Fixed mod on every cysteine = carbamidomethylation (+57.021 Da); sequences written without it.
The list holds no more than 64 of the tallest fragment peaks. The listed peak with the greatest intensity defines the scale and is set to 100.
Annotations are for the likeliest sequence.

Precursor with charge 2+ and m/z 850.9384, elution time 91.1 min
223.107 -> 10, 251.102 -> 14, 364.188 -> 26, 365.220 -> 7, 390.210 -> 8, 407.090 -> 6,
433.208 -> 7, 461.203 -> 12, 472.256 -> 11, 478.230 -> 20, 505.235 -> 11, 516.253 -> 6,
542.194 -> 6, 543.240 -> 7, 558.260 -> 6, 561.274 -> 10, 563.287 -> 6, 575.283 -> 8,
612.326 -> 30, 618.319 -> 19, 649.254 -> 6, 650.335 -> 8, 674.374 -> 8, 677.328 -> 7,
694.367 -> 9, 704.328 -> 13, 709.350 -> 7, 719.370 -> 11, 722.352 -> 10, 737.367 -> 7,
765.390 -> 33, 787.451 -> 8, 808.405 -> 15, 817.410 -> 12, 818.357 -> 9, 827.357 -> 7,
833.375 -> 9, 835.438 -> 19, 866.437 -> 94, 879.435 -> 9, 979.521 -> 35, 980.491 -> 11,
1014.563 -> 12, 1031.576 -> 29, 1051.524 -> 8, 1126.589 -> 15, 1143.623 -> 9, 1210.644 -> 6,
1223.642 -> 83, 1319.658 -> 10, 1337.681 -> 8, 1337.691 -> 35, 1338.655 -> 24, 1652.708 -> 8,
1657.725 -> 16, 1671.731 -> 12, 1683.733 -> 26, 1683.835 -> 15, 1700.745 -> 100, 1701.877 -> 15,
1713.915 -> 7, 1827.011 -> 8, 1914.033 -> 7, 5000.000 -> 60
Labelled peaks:
m/z 390.210: y3 +NTR
m/z 505.235: y4 +D
m/z 618.319: y5 +L
m/z 765.390: y6 +F
m/z 866.437: y7 +T
m/z 979.521: y8 +I
m/z 1126.589: y9 +F
m/z 1223.642: y10 +P
m/z 612.326: y10++
m/z 1337.681: y11 +N
m/z 251.102: b2 +SY
m/z 364.188: b3 +I
m/z 478.230: b4 +N
m/z 575.283: b5 +P
m/z 722.352: b6 +F
m/z 835.438: b7 +I
m/z 461.203: b4-NH3
m/z 558.260: b5-NH3
m/z 223.107: a2
m/z 472.256: int. INPF
Rank 1: SYINPFITFLDNTR - confident, 99%
Modifications: none
Precursor error: +3.1 ppm
Bonds covered: 10 of 13
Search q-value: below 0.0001
Order taken from the database: S1-Y2, N12-R14

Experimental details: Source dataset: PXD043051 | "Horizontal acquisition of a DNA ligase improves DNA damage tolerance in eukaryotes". Organism(s): Adineta vaga. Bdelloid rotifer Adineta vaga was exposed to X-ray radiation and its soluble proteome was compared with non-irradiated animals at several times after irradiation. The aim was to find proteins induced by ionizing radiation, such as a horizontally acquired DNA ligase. Recorded for this sample: material: whole animal soluble protein extract. Proteolysis: trypsin. Spectrometer: timsTOF Pro.